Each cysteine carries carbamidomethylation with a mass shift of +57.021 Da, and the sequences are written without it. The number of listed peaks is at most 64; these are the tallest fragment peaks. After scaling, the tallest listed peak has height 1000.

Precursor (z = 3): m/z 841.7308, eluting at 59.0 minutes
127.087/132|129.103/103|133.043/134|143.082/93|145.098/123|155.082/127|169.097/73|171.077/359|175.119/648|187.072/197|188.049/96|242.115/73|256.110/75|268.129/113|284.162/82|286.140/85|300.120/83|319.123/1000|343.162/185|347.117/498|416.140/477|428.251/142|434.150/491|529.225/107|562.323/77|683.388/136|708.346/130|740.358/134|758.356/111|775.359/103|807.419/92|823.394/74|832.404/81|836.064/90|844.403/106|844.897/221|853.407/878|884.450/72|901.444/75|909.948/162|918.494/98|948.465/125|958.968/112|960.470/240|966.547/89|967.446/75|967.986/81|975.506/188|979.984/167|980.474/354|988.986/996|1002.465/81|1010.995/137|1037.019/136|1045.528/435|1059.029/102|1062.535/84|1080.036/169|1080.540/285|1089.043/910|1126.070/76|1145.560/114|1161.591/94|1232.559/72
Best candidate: CWSIGTIPEACPVRGSEEYRR, fairly confident, 90%
Elemental formula: C107H167N33O34S2 | Monoisotopic mass: 2522.1795 Da | Backbone bonds with an ion: 8 of 20 | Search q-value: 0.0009 | Protein: Fibrillin-2 (Fbn2, Q61555) | Location: 395-415 | Protein's organism: Mus musculus | Residues the ladder does not order: C1-W2, P8-E9, A10-R20
Fragment assignments:
127.087/132 "none"|129.103/103 "none"|133.043/134 "a1"|143.082/93 "none"|145.098/123 "none"|155.082/127 "none"|169.097/73 "none"|171.077/359 "none"|175.119/648 "y1"|187.072/197 "none"|188.049/96 "none"|242.115/73 "none"|256.110/75 "none"|268.129/113 "none"|284.162/82 "none"|286.140/85 "none"|300.120/83 "none"|319.123/1000 "a2"|343.162/185 "none"|347.117/498 "b2"|416.140/477 "b3-H2O"|428.251/142 "none"|434.150/491 "b3"|529.225/107 "b4-H2O"|562.323/77 "none"|683.388/136 "none"|708.346/130 "none"|740.358/134 "y12²⁺"|758.356/111 "none"|775.359/103 "none"|807.419/92 "none"|823.394/74 "none"|832.404/81 "none"|836.064/90 "p-NH3³⁺"|844.403/106 "y14-H2O²⁺"|844.897/221 "y14-NH3²⁺"|853.407/878 "y14²⁺"|884.450/72 "none"|901.444/75 "y15-NH3²⁺"|909.948/162 "y15²⁺"|918.494/98 "none"|948.465/125 "none"|958.968/112 "none"|960.470/240 "y16²⁺"|966.547/89 "none"|967.446/75 "none"|967.986/81 "none"|975.506/188 "none"|979.984/167 "y17-H2O²⁺"|980.474/354 "y17-NH3²⁺"|988.986/996 "y17²⁺"|1002.465/81 "none"|1010.995/137 "none"|1037.019/136 "y18-NH3²⁺"|1045.528/435 "y18²⁺"|1059.029/102 "none"|1062.535/84 "none"|1080.036/169 "y19-H2O²⁺"|1080.540/285 "y19-H2O²⁺ isotope"|1089.043/910 "y19²⁺"|1126.070/76 "none"|1145.560/114 "none"|1161.591/94 "none"|1232.559/72 "none"

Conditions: Source species: Mus musculus. Fibroblast-derived ECM decellularized (Triton X-100, ammonium hydroxide), solubilized in 8 M urea/DTT, deglycosylated, Lys-C/trypsin digested; nanoLC C18 120-min gradient, Orbitrap Velos Pro, data-dependent top-10 HCD. Sample details: material: extracellular matrix deposited by neonatal dermal fibroblasts; genotype: wild type; extract: decellularized matrix, urea solubilized, deglycosylated, Lys-C/trypsin digest. Digestion protease: trypsin. Data were collected on LTQ Orbitrap Velos.